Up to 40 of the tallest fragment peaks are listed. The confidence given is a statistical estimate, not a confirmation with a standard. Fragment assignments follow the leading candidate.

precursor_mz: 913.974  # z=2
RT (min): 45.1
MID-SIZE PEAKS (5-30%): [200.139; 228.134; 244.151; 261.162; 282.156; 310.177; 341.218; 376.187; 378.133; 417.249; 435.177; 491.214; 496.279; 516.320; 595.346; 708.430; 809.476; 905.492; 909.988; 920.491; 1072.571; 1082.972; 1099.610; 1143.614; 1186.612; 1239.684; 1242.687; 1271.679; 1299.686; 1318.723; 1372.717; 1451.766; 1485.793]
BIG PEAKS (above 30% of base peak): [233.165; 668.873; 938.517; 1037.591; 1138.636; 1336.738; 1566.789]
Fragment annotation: a2 = 233.165, b2 = 261.162, y2 = 310.177, b3 = 376.187, internal FDD = 378.133, b4 = 491.214, y4 = 496.279, y5 = 595.346, y12^2+ = 668.873, y6 = 708.430, y7 = 809.476, y8 = 938.517, y9 = 1037.591, y10 = 1138.636, y11 = 1239.684, y12-18 = 1318.723, y12 = 1336.738, y13 = 1451.766, y14 = 1566.789
Best hit: LFDDPTTVETIVSVYK [almost certain]
Elemental formula: C84H131N17O28; Backbone bonds with an ion: 12 of 15; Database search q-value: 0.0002; Precursor neutral mass: 1825.933 Da; Stretches of unproven order: L1-F2, S13-V14, Y15-K16

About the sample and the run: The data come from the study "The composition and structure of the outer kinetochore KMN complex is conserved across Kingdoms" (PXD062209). Sample organism: Arabidopsis thaliana. Arabidopsis cell cultures expressing GSrhino-tagged baits; GSrhino affinity pull-down, on-bead tryptic digestion; LC-MS/MS on Q Exactive; NSAF-based filtering against a control AP-MS dataset. Digested with trypsin. The instrument in this experiment was Q Exactive.